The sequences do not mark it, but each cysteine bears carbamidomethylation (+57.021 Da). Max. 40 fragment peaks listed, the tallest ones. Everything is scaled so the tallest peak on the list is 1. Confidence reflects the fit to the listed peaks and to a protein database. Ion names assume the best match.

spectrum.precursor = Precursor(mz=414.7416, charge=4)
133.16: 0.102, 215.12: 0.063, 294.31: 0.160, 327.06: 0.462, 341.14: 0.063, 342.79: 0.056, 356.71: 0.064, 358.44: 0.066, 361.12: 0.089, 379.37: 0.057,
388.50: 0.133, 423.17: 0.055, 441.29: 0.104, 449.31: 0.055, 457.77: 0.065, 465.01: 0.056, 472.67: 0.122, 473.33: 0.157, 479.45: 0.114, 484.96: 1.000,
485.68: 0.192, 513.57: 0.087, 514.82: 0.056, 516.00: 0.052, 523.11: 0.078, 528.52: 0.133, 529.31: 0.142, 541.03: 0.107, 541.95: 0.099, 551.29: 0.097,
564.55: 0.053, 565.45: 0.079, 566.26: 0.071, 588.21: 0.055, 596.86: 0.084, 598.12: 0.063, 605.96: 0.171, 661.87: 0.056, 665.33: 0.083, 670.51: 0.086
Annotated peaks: 294.31 [y2 +LR[Label:13C(6)]], 423.17 [y3 +E], 551.29 [y4 +Q], 665.33 [y5 +N], 472.67 [y7^2 +FK[Label:2H(4)]], 605.96 [y9^2 +EH], 670.51 [y10^2 +E], 484.96 [y11^3 +L], 529.31 [y12^3 +K[Label:2H(4)]], 356.71 [b6^2], 596.86 [y9-H2O^2]
Match: AK[Label:2H(4)]LEEHFK[Label:2H(4)]NQELR[Label:13C(6)]
Certainty: firm, 99%
Other contenders: none
Molecular formula: C66[13C]6H108[2H]8N22O22
Theoretical neutral mass: 1654.9338 Da
Mass error: +2.1 ppm
Intensity explained: 42%
Cleavages seen: 9 of 12
Protein's organism: Homo sapiens
Observed mass: 1654.937 Da
Residues whose order the peaks leave open: E5-H6, F7-K8, L12-R13

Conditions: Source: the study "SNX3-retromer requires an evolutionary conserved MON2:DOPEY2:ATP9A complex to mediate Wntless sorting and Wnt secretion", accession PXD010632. Material from Homo sapiens was analysed. The sample: strain: RPE-1; material: cell lysate; extract: GFP nanotrap immunoprecipitation; silac channels: GFP (light), GFP-SNX3 (medium), GFP-SNX12 (heavy). Digestion of the proteins employed trypsin. Mass spectrometer LTQ Orbitrap Velos, fragmentation CID. Low-resolution MS/MS; allow 0.5 m/z on fragment masses.